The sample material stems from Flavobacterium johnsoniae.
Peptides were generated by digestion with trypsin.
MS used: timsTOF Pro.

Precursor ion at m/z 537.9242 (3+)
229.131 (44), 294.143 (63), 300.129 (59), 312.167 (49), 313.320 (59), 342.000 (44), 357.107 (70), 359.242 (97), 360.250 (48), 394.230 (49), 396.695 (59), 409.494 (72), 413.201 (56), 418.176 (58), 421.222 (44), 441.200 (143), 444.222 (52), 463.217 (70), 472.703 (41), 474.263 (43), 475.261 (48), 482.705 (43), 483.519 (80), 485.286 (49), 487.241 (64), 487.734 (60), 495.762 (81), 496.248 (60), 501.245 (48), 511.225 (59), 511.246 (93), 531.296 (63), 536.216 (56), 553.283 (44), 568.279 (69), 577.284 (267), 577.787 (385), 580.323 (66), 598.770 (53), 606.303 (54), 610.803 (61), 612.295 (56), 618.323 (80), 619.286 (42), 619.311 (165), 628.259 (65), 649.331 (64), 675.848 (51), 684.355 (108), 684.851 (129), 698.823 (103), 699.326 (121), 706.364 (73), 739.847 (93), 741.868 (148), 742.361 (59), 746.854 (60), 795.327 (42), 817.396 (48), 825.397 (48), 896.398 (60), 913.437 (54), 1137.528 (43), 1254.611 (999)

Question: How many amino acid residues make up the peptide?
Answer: Residues: 14.

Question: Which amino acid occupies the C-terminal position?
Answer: Arginine, written R.

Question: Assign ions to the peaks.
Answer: 359.242 y3 +IAR | 474.263 y4 +D | 531.296 y5 +G | 618.323 y6 +S | 495.762 y9 2+ +RDT | 577.284 y10 2+ +Y | 1254.611 y11 +T | 684.355 y12 2+ +L | 741.868 y13 2+ +D | 229.131 y2-NH3 | 487.241 y9-NH3 2+ | 568.279 y10-H2O 2+ | 619.286 y11-NH3 2+ | 675.848 y12-NH3 2+ | 441.200 b4-H2O | 421.222 internal TYR | 684.851 y12 2+ M+1

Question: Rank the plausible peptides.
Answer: EDLTYRDTSGDIAR
P(correct): 99%
Close rivals: nothing close

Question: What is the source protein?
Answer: SusC-like TonB-dependent receptor (Fjoh_4671, A5FAV4), residues 305 to 318.

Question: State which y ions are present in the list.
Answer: y3, y4, y5, y6, y9, y10, y11, y12 and y13.

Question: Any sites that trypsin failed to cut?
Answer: Missed cleavages: 1; C-terminal to R6.